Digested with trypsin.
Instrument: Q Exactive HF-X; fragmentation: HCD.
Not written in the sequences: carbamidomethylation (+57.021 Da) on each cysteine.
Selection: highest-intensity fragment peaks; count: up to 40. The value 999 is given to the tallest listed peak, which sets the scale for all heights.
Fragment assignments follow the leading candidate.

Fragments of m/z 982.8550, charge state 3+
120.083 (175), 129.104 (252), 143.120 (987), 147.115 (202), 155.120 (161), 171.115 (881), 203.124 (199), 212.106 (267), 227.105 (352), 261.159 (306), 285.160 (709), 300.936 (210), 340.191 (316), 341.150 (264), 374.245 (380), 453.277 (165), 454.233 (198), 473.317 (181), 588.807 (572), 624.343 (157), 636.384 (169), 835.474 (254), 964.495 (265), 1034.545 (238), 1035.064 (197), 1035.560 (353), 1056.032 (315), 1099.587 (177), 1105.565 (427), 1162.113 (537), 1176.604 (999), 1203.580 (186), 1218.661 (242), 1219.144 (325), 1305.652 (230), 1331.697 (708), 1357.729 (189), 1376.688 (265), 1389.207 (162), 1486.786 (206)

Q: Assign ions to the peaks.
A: 147.115: y1 +K | 261.159: y2 +N | 374.245: y3 +L | 473.317: y4 +V | 636.384: y5 +Y | 835.474: y7 +AQ | 1176.604: y10 +PED | 588.807: y10(2+) | 1305.652: y11 +E | 1376.688: y12 +A | 1056.032: y19(2+) | 1105.565: y20(2+) +V | 1162.113: y21(2+) +L | 1218.661: y22(2+) +I | 1331.697: y24(2+) +PE | 171.115: b2 +AV | 285.160: b3 +N | 624.343: b6 +PEI | 129.104: y1-H2O | 143.120: a2 | 212.106: internal NP | 227.105: internal PE | 340.191: internal PEI | 341.150: internal NPE | 453.277: internal PEIL | 454.233: internal NPEI

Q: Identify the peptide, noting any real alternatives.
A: {"AVNPEILVICHGGPIAEPEDAQYVLNK": "99%"}

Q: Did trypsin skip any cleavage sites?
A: Zero.